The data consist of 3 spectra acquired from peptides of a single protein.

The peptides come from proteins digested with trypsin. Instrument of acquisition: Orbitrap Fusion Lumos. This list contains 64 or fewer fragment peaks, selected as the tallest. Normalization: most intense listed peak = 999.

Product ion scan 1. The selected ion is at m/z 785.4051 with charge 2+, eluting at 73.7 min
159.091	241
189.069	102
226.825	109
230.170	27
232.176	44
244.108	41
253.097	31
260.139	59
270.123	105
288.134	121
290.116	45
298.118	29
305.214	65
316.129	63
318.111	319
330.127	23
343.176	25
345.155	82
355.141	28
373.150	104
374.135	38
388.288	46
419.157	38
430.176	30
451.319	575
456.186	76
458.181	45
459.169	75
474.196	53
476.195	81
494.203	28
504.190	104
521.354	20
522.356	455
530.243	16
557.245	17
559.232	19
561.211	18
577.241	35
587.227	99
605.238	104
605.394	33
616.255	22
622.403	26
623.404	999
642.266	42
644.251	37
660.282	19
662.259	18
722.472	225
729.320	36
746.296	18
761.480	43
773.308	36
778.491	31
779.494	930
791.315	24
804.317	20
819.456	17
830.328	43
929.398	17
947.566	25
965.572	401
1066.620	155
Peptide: MGEWTWGVTAK(tmtpro), 0.99
Fragment ions: 623.404 = y(3); 779.494 = y(5); 451.319 = y(1); 522.356 = y(2); 965.572 = y(6); 318.111 = b(3); 159.091 = imm. W; 722.472 = y(4); 1066.620 = y(7); 288.134 = internal WT; 270.123 = internal WT-H2O; 504.190 = b(4); 373.150 = internal GEW; 605.238 = b(5); 189.069 = b(2); 587.227 = b(5)-H2O; 345.155 = internal TWG; 476.195 = a(4); 305.214 = whole tag; 316.129 = internal EW; 260.139 = internal WT-CO; 474.196 = internal GEWT; 290.116 = a(3); 830.328 = b(7)-H2O; 761.480 = y(5)-H2O; 244.108 = internal WG; 773.308 = b(6)-H2O; 577.241 = a(5); 605.394 = y(3)-H2O; 298.118 = internal EW-H2O; 355.141 = internal GEW-H2O; 947.566 = y(6)-H2O; 343.176 = internal WGV; 791.315 = b(6); 929.398 = b(8)-H2O

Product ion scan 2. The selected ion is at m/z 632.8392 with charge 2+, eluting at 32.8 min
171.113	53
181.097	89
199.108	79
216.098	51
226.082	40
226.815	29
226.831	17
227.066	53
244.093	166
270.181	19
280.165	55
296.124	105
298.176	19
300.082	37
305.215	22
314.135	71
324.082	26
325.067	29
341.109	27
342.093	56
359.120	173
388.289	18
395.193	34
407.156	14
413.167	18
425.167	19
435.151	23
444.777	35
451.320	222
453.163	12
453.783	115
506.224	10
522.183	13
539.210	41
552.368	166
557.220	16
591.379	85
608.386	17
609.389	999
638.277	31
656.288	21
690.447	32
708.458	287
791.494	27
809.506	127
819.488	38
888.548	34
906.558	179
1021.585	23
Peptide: NEDPTVGTK(tmtpro), 0.99
Fragment ions: 609.389 = y(3); 708.458 = y(4); 451.320 = y(1); 906.558 = y(6); 359.120 = b(3); 552.368 = y(2); 244.093 = b(2); 809.506 = y(5); 453.783 = y(6)²⁺; 296.124 = internal DPT-H2O; 181.097 = internal PT-H2O; 591.379 = y(3)-H2O; 199.108 = internal PT; 314.135 = internal DPT; 342.093 = b(3)-NH3; 280.165 = internal PTV-H2O; 171.113 = internal PT-CO; 227.066 = b(2)-NH3; 216.098 = a(2); 539.210 = b(5)-H2O; 226.082 = b(2)-H2O; 444.777 = y(6)-H2O²⁺; 888.548 = y(6)-H2O; 690.447 = y(4)-H2O; 638.277 = b(6)-H2O; 341.109 = b(3)-H2O; 791.494 = y(5)-H2O; 1021.585 = y(7); 305.215 = whole tag; 656.288 = b(6); 298.176 = internal PTV; 557.220 = b(5)

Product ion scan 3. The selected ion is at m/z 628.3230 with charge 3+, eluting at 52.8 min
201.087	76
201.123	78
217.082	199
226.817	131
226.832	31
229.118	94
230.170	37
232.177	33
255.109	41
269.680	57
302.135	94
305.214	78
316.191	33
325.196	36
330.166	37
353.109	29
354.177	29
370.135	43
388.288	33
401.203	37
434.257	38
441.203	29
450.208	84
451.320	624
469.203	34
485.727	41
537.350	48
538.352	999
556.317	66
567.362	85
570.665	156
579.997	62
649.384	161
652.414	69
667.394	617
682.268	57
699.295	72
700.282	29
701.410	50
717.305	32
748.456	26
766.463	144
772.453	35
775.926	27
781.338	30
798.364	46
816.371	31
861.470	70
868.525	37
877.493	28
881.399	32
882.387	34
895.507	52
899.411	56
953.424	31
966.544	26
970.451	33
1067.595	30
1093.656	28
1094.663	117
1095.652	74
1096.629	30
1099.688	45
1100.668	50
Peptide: SELDNGTVTAEVESK(tmtpro), 0.99
Fragment ions: 538.352 = y(2); 451.320 = y(1); 667.394 = y(3); 217.082 = b(2); 649.384 = y(3)-H2O; 766.463 = y(4); 302.135 = internal TAE; 229.118 = internal LD; 305.214 = whole tag; 201.123 = internal TV; 201.087 = internal AE; 699.295 = b(7)-H2O; 269.680 = y(2)²⁺; 899.411 = b(9)-H2O; 895.507 = y(5); 798.364 = b(8)-H2O; 330.166 = b(3); 401.203 = internal VTAE; 325.196 = y(3)-H2O²⁺; 970.451 = b(10)-H2O; 717.305 = b(7); 816.371 = b(8); 1067.595 = y(7); 700.282 = b(7)-NH3; 877.493 = y(5)-H2O; 966.544 = y(6); 748.456 = y(4)-H2O

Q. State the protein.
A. Major outer membrane protein (Bd0427, Q6MQN4).

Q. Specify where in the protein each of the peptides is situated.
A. MGEWTWGVTAK (125-135), NEDPTVGTK (141-149), SELDNGTVTAEVESK (176-190).

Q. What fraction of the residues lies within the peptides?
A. 10% of the protein: 35 of 353 residues.